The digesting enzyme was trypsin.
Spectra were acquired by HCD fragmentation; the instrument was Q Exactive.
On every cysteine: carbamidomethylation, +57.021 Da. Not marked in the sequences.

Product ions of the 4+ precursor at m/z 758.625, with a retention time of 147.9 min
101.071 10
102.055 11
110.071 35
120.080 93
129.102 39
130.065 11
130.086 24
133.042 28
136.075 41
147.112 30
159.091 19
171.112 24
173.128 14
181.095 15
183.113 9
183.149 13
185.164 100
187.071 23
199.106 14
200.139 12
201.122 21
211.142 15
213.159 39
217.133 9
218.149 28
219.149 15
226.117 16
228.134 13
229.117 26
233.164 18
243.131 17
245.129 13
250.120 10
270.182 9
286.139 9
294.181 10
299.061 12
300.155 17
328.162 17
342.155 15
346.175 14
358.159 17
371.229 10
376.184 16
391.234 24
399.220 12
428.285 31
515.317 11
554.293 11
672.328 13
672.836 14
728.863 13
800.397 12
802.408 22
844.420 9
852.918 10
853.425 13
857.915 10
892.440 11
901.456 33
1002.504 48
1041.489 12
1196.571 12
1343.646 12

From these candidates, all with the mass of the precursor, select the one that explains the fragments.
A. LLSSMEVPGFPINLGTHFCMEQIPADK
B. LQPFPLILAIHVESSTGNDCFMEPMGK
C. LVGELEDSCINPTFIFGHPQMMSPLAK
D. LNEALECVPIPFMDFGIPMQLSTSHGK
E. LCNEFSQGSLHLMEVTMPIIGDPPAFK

Answer: C
b and y ions that find a matching peak: 1 for A, 1 for B, 15 for C, 3 for D and 3 for E.

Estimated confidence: confident
Ions assigned: 185.164: a2, 120.080: imm(F), 1002.504: y9, 213.159: b2, 129.102: y1-H2O, 110.071: imm(H), 901.456: y16^2, 428.285: y4, 147.112: y1, 133.042: imm(C(cam)), 218.149: y2, 130.086: y1-NH3, 171.112: int. PT-CO, 187.071: int. GE, 802.408: y14^2, 201.122: y2-NH3, 243.131: int. EL, 358.159: int. LED, 328.162: int. PTF-H2O, 300.155: int. GEL, 226.117: int. PQ, 211.142: int. PL, 342.155: int. FGH, 181.095: int. PT-H2O, 346.175: int. PTF, 672.836: y12^2 iso1, 199.106: int. PT, 228.134: int. IN, 672.328: y12^2, 853.425: y15^2 iso1, 183.149: int. PL-CO, 728.863: y13^2, 1343.646: y12, 200.139: y2-H2O, 1196.571: y11, 399.220: b4, 102.055: imm(E), 892.440: y16-H2O^2, 515.317: y5, 852.918: y15^2, 101.071: imm(Q), 371.229: a4, 844.420: y15-NH3^2, 270.182: b3, 286.139: int. VGE